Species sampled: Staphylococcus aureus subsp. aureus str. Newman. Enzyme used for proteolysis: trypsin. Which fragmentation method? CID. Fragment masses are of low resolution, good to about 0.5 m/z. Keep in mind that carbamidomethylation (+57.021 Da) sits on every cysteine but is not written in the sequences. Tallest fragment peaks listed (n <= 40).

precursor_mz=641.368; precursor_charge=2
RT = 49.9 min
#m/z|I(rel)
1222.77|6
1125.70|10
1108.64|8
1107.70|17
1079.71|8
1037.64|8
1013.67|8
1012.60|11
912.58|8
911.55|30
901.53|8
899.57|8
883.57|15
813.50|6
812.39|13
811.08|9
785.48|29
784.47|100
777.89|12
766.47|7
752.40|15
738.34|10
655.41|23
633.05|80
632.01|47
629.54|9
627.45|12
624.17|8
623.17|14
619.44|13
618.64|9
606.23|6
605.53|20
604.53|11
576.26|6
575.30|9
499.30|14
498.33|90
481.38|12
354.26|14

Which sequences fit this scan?
RILDEANVPVR
P(correct): 0.99

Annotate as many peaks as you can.
655.41: y6, 784.47: y7, 899.57: y8, 1012.60: y9, 1125.70: y10, 498.33: b4, 627.45: b5, 812.39: b7, 911.55: b8, 1107.70: b10, 354.26: y3-17, 766.47: y7-18, 481.38: b4-17, 883.57: a8, 1079.71: a10, 632.01: parent-18^2+, 499.30: b4 isotope, 785.48: y7 isotope, 813.50: b7 isotope, 912.58: b8 isotope, 1013.67: y9 isotope

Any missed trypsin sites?
Missed cleavage count: 1; located after R1.

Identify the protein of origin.
Bifunctional purine biosynthesis protein PurH (purH, A6QFT1), residues 36 to 46.

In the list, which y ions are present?
y6, y7, y8, y9 and y10.